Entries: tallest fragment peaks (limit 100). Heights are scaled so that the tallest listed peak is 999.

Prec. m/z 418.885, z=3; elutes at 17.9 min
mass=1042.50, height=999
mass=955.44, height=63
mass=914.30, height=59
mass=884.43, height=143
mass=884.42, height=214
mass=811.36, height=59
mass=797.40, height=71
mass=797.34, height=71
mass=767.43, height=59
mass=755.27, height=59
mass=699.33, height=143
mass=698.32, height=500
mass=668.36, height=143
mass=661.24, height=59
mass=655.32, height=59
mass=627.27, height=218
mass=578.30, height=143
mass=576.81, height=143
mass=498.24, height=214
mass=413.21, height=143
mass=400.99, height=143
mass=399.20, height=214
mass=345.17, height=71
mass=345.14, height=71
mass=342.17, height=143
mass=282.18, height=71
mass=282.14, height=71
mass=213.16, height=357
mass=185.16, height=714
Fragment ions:
* 185.16 = a2
* 213.16 = b2
* 282.18 = b3-H2O
* 399.20 = y7²⁺
* 413.21 = precursor-NH3³⁺
* 498.24 = y4
* 578.30 = y11²⁺
* 698.32 = y6
* 797.40 = y7
* 884.43 = y8
* 955.44 = y9
* 1042.50 = y10
Shortlist:
1. VLSASVAEHEGR - 0.99
Modified residues: none | Calculated mass: 1253.6364 Da | Matched intensity: 67% | Backbone bonds with an ion: 7 of 11 | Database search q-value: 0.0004 | Residues the ladder does not order: A7-E8, H9-R12

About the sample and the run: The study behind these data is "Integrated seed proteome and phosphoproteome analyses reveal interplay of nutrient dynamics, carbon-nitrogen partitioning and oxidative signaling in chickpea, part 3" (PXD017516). In terms of species, the sample is from Cicer arietinum. Phenol extraction with methanolic ammonium acetate precipitation, TFE-based in-solution trypsin digestion, TiO2 phosphopeptide enrichment; LC-MS/MS on TripleTOF 6600. Digestion of the proteins employed trypsin. MS used: TripleTOF 6600.